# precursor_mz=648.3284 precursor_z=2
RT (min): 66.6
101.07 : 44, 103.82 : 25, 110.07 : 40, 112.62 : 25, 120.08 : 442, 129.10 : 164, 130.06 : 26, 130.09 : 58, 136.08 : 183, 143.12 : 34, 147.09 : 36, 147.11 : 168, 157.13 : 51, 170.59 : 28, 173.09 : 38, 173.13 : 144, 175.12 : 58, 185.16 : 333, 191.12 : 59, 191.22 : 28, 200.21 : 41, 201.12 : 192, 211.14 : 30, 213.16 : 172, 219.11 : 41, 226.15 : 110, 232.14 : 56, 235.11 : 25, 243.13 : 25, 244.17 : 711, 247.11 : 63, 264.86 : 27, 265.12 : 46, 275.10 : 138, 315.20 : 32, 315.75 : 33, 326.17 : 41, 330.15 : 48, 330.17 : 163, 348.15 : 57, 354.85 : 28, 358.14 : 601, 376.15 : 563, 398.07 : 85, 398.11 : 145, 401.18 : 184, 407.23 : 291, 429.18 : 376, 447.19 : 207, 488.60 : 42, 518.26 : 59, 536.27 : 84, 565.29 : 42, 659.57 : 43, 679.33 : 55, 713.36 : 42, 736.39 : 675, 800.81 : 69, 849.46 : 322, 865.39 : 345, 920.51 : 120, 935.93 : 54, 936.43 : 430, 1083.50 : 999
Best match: [Gln->pyro-Glu]-QYTALSIEYPK (0.99)
Mods: cyclisation to pyroglutamate on the N-terminus | Theoretical neutral mass: 1294.6445 Da | Error: -1.8 ppm | Backbone bonds with an ion: 8 of 10 | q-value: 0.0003 | Order taken from the database: Q1-Y2, S6-I7
Marked peaks: {"101.07": "immonium Q", "129.10": "y1-H2O", "130.09": "y1-NH3", "136.08": "immonium Y", "147.11": "y1", "173.09": "int TA", "173.13": "int LS-CO", "201.12": "int LS", "226.15": "y2-H2O", "243.13": "int IE", "244.17": "y2", "247.11": "a2", "265.12": "int YT", "275.10": "b2", "330.17": "int SIE", "348.15": "a3", "358.14": "b3-H2O", "376.15": "b3", "407.23": "y3", "429.18": "b4-H2O", "447.19": "b4", "518.26": "y4-H2O", "536.27": "y4", "736.39": "y6", "849.46": "y7", "920.51": "y8"}
Probably co-isolated: VIFAEGNFWGR (2+, m/z 648.33): y1 175.12, b2 213.16, y2 232.14, y4 565.29, y5 679.33, y7 865.39, y8 936.43, y9 1083.50

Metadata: Organism of origin: Schistosoma mansoni. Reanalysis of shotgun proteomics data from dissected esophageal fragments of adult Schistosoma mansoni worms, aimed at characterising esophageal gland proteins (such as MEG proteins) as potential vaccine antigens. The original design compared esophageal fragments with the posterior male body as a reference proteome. Sample details: material: esophageal fragment of adult worm; time: adult, 45 days after mouse infection. Digested with trypsin. Mass spectrometer used: Q Exactive HF.